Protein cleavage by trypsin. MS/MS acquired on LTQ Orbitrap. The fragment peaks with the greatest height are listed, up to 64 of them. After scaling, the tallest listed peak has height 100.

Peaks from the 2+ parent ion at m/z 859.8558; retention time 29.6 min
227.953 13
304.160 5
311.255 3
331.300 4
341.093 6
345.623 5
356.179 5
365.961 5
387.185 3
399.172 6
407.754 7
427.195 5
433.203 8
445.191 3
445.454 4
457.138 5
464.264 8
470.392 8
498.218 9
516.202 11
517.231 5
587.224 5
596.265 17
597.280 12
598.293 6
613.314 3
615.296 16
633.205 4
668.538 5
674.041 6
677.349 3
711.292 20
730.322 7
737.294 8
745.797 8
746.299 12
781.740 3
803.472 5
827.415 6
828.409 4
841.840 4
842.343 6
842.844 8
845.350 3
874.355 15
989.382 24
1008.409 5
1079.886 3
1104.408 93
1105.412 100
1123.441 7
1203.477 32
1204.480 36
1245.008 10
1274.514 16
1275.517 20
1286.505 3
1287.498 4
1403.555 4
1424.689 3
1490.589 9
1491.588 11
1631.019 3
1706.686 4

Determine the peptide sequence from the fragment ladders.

The neutral mass is 1717.697 Da for the 2+ precursor at m/z 859.8558.

Take water plus a proton (19.018) as the start and read the y series from the C-terminus:
y2 304.160: +285.142 = perhaps E + R, or V + W (order unknown)
y3 433.203: +129.043 = E
y4 596.265: +163.062 = Y
y5 711.292: +115.027 = D
y6 874.355: +163.063 = Y
y7 989.382: +115.027 = D
y8 1104.408: +115.026 = D
y9 1203.477: +99.069 = V
y10 1274.514: +71.037 = A
y11 1403.555: +129.041 = E
y12 1490.589: +87.034 = S
Last y ion to MH+: 228.12 = perhaps D + L/I, or E + V (order unknown)

From the N-terminus, the b series, with one proton (1.007) as its origin:
b 445.191: +444.184 = an unresolved gap
b 615.296: +170.105 = perhaps A + V, or G + L/I (order unknown)
b 730.322: +115.026 = D
b 845.350: +115.028 = D
b 1008.409: +163.059 = Y
b 1123.441: +115.032 = D
b 1286.505: +163.064 = Y
Step from the last b ion to MH+ less water: 414.19 = an unresolved gap

That gives [228.12]SEAVDDYDYE[285.142]; these steps do not settle the rest.

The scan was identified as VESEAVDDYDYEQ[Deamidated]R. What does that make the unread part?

The gap of 228.12 is VE, calculated 228.111.
The gap of 285.142 is Q[Deamidated]R, calculated 285.144.
Total: 1717.696 Da calculated, 1717.697 Da from the precursor.

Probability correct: 0.99
Identified fragments: 304.16 is y2, 433.20 is y3, 596.27 is y4, 711.29 is y5, 874.36 is y6, 989.38 is y7, 1104.41 is y8, 1203.48 is y9, 1274.51 is y10, 1403.56 is y11, 1490.59 is y12, 745.80 is y12(2+), 445.19 is b4, 615.30 is b6, 730.32 is b7, 845.35 is b8, 1008.41 is b9, 1123.44 is b10, 1286.51 is b11, 498.22 is b5-H2O, 597.28 is b6-H2O, 387.19 is internal SEAV, 746.30 is y12(2+) iso1, 1105.41 is y8 iso1, 1204.48 is y9 iso1, 1275.52 is y10 iso1, 1287.50 is b11 iso1, 1491.59 is y12 iso1